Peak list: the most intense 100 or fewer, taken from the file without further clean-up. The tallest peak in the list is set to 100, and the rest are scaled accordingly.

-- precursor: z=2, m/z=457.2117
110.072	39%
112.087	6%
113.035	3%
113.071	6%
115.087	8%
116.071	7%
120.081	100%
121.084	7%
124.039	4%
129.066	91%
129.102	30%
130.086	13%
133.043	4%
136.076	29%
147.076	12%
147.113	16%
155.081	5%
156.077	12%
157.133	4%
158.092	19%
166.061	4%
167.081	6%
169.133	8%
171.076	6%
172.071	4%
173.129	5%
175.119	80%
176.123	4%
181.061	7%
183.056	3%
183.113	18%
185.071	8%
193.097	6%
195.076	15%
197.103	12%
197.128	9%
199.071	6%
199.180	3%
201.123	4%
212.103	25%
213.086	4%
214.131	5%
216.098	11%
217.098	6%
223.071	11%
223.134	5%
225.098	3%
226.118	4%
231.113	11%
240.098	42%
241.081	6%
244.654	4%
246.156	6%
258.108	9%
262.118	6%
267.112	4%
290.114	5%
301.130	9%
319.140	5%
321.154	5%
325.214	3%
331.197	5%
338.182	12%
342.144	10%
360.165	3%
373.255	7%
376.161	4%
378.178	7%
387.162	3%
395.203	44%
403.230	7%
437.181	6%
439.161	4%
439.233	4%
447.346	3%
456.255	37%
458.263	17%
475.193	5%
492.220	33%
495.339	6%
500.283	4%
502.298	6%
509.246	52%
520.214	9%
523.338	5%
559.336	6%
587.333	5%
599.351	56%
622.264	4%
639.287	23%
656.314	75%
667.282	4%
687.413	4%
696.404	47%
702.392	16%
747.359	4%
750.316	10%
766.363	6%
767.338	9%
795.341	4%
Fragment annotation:
| m/z | ion |
|---|---|
| 175.12 | y1 +R |
| 338.18 | y2 +Y |
| 395.20 | y3 +G |
| 509.25 | y4 +N |
| 656.31 | y5 +F |
| 258.11 | b2 +EQ |
| 158.09 | y1-17 |
| 321.15 | y2-17 |
| 378.18 | y3-17 |
| 492.22 | y4-17 |
| 639.29 | y5-17 |
| 240.10 | b2-18 |
| 241.08 | b2-17 |
| 387.16 | b3-18 |
| 172.07 | NG internal |
| 262.12 | FN internal |
| 319.14 | FNG internal |
| 112.09 | R-17 immonium |
| 120.08 | F immonium |
| 136.08 | Y immonium |
| 121.08 | F immonium isotope |
| 176.12 | y1 isotope |
Potential peptides:
  EQFNGYR: 99%
Modified residues: none; Explained intensity: 41%; Bonds covered: 5 of 6; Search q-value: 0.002; Taxon: Spodoptera frugiperda

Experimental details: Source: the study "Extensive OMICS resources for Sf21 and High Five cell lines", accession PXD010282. Species in the dataset: Spodoptera frugiperda and Trichoplusia ni. Recorded for this sample: strain: Sf21; material: cells; extract: tryptic peptides, high pH reversed-phase prefractionated; method: MaxQuant Andromeda peak list, HCD FTMS. Digestion: trypsin. The peak lists were processed by MaxQuant, which moves fragments of known charge to their 1+ m/z.